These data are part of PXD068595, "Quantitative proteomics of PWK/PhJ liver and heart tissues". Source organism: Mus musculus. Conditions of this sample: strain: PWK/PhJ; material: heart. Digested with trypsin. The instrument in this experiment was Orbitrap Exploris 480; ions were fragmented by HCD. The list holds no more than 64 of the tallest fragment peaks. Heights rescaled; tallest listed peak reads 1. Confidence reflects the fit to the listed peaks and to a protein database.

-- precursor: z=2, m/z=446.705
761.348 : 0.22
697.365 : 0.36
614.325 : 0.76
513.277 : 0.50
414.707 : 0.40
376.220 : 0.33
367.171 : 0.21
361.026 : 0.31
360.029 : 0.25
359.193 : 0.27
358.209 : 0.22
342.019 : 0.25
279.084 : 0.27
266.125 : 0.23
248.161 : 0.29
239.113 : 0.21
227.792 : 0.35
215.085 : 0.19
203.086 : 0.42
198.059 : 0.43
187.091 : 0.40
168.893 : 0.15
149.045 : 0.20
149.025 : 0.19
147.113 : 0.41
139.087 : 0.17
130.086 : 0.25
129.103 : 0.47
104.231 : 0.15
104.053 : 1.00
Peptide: M(+15.99)MTHQTK
Estimated confidence: about even, 60%
Runners-up: MM(+15.99)THQTK (about even, 40%)
Annotated peaks for the leading candidate:
147.11  y1
248.16  y2
376.22  y3
513.28  y4
614.33  y5
279.08  b2
129.10  y1-H2O
130.09  y1-NH3
358.21  y3-H2O
359.19  y3-NH3
215.09  b2-CH4SO
414.71  precursor-CH4SO²⁺
239.11  int(TH)
266.13  int(HQ)
367.17  int(THQ)
104.05  M immonium